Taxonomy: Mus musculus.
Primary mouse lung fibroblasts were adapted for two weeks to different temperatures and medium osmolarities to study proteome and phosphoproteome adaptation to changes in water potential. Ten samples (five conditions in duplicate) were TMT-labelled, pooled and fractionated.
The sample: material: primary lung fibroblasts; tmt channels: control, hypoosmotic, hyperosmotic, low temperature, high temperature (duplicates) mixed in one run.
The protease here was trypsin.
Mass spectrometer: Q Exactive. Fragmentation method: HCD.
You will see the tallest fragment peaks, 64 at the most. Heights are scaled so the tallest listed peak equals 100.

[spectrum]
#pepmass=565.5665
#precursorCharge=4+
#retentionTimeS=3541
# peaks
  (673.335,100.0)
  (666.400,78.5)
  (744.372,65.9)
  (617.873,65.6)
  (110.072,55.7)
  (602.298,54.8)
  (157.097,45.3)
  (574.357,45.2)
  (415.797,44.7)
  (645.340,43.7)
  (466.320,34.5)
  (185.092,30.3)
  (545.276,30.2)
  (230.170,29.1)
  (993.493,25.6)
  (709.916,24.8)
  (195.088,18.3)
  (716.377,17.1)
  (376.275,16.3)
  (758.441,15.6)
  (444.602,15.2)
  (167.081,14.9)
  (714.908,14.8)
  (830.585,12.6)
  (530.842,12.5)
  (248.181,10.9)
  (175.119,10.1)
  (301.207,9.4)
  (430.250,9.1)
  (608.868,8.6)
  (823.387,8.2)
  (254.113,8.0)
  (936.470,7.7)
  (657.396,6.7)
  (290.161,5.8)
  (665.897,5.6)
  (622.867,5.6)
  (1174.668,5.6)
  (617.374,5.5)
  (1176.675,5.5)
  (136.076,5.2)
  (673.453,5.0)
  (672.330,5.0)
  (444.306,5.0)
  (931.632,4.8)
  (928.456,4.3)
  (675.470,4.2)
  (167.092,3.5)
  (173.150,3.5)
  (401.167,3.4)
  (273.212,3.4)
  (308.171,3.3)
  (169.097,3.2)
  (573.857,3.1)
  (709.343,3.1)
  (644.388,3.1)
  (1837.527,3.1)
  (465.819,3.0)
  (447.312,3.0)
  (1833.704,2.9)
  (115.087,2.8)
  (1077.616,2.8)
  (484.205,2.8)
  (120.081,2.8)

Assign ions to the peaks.
157.10 internal PS-CO, 167.08 internal PS-H2O, 169.10 internal AP, 185.09 internal PS, 230.17 intact tag, 273.21 a1, 301.21 b1, 376.28 y1, 401.17 internal PSSE, 415.80 y3++, 430.25 b2, 444.60 y8+++, 466.32 y4++, 530.84 y5++, 545.28 b3, 574.36 y6++, 602.30 b4, 608.87 y7-H2O++, 617.87 y7++, 645.34 a5, 657.40 y8-H2O++, 666.40 y8++, 673.34 b5, 709.92 y9++, 716.38 a6, 744.37 b6, 758.44 y10++, 830.59 y3, 928.46 b8, 931.63 y4

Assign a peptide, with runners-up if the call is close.
(tmt)-AEDGAAPSPSSETPK(tmt)K(tmt), probability 99%

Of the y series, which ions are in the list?
y1, y3, y4, y5, y6, y7, y8, y9 and y10.

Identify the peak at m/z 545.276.
At m/z 545.276: b3, corresponding to the first 3 residues (AED), charge 1+.